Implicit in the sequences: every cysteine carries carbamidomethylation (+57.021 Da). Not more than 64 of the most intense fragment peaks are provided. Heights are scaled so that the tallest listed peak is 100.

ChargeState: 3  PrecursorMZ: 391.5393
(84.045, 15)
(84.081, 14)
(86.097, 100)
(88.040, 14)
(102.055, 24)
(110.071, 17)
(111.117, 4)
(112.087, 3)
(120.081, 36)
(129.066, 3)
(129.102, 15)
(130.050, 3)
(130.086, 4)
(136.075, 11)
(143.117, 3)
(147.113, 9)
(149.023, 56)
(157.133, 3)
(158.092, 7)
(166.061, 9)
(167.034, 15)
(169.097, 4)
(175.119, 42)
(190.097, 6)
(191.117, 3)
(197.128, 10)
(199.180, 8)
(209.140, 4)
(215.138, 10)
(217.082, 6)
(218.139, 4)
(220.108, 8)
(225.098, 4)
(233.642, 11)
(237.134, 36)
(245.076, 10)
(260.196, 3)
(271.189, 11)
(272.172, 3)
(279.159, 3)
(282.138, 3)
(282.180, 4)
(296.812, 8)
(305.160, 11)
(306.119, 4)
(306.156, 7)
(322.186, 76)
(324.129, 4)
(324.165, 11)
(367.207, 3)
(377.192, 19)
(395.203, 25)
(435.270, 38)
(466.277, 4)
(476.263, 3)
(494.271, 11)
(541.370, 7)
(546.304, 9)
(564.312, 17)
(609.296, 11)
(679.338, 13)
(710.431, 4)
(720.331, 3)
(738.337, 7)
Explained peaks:
y1 175.119
y2 322.186
y3 435.270
y3 2+ 218.139
y4 564.312
y5 679.338
b2 237.134
b3 324.165
b4 395.203
b5 494.271
b6 609.296
b7 738.337
y1-NH3 158.092
y2-NH3 305.160
y4-H2O 546.304
b3-H2O 306.156
b4-H2O 377.192
b5-H2O 476.263
b7-H2O 720.331
a2 209.140
a4 367.207
a5 466.277
int(DE-CO) 217.082
int(HS) 225.098
int(DE) 245.076
imm. E-H2O 84.045
imm. L/I 86.097
imm. D 88.040
imm. E 102.055
imm. H 110.071
imm. R-NH3 112.087
imm. F 120.081
Best hit: VHSAVDEIFR
Probability correct: 0.99
Lower-ranked matches: none
PTMs: none; Cleavages seen: 8 of 9; Stretches of unproven order: V1-H2

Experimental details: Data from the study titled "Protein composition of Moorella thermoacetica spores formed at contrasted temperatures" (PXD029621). The material is from Moorella thermoacetica ATCC 39073. Sample details: strain: ATCC 39073; material: spores; treatment: sporulation at 55 °C; medium: meat liver agar; extract: total spore protein extract. Enzymatic digestion was performed using trypsin. Instrument: Exactive Plus, HCD.